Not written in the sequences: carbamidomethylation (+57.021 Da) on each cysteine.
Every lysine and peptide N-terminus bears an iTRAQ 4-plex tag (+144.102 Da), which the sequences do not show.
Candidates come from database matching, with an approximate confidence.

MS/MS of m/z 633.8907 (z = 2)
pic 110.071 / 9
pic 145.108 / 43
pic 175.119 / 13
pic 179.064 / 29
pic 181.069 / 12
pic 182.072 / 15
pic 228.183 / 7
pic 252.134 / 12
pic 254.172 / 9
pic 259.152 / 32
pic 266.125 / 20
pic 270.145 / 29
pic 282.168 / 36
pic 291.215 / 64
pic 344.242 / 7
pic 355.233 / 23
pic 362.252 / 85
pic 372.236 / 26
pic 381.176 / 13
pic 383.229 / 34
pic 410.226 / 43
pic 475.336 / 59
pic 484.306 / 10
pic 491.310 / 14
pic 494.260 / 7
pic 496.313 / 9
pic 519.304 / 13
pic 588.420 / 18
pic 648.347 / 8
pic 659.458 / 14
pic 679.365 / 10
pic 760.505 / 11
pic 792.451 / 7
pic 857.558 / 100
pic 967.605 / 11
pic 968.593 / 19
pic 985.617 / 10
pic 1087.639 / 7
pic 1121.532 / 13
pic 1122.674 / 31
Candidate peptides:
* HQPTAIIAK	near certain, 99%
PTMs: only the fixed ones; Formula: C52[13C]6H99N15[15N]2O14; Theoretical neutral mass: 1265.7699 Da; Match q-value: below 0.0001; Observed mass: 1265.767 Da; Residues whose order the peaks leave open: none
Fragment assignments: [(857.558, "y7"), (362.252, "y2"), (291.215, "y1"), (475.336, "y3"), (145.108, "intact tag"), (410.226, "b2"), (282.168, "b1"), (383.229, "int(PTAI)"), (270.145, "int(PTA)"), (968.593, "y8-NH3"), (588.420, "y4"), (659.458, "y5"), (252.134, "int(PTA-H2O)"), (967.605, "y8-H2O"), (760.505, "y6"), (985.617, "y8"), (679.365, "b5"), (484.306, "y8-H2O++"), (110.071, "Imm-H"), (254.172, "a1"), (496.313, "int(PTAII)"), (792.451, "b6"), (344.242, "y2-H2O")]

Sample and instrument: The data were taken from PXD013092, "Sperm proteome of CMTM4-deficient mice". The material is from Mus musculus. Digestion of the proteins employed trypsin. Run on Q Exactive.